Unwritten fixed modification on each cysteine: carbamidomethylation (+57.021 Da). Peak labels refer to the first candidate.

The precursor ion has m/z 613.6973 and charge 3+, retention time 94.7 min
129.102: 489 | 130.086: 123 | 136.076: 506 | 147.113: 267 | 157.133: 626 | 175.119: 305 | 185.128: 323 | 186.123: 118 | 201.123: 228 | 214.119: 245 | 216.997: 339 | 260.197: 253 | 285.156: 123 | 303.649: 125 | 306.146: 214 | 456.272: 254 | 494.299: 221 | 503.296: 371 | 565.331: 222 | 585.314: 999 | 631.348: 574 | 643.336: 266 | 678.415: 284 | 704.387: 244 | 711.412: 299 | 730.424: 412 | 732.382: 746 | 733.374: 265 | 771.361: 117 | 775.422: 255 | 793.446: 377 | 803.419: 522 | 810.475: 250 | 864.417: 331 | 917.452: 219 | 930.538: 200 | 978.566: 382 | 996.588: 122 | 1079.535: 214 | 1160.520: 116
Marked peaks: 631.348 = y6, 730.424 = y7, 978.566 = b9-H2O, 793.446 = b7-NH3, 503.296 = y5, 175.119 = y1, 711.412 = b6, 810.475 = b7, 214.119 = b2, 930.538 = y9, 285.156 = int. VQG, 996.588 = b9, 186.123 = a2
Top hit: NVIRLDVVSLVQGTGIR (prob. 99%)
Mods: none; Elemental formula: C80H143N25O24; Bond coverage: 9 of 16; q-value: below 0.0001; Protein match: ATP-dependent Clp protease ATP-binding subunit (IGS65_005135, A0AAX1JZI0); Species: Streptococcus mutans; Stretches of unproven order: N1-V2, I3-D6, G13-I16
Further peaks fit a co-eluting peptide: RWLEFANQDLAAYIK/3 at m/z 613.33, with 147.113 = y1, 260.197 = y2, 456.272 = b3, 494.299 = y4, 565.331 = y5, 585.314 = b4, 678.415 = y6, 732.382 = b5, 803.419 = b6

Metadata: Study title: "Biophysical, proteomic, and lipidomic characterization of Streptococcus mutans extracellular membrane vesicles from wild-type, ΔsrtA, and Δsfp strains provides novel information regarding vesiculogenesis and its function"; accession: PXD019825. organism=Streptococcus mutans serotype C. Sample details: material: cytoplasmic membrane; medium: Terleckyj defined medium; genotype: srtA deletion. Digestion enzyme: trypsin. Mass spectrometer: Q Exactive HF.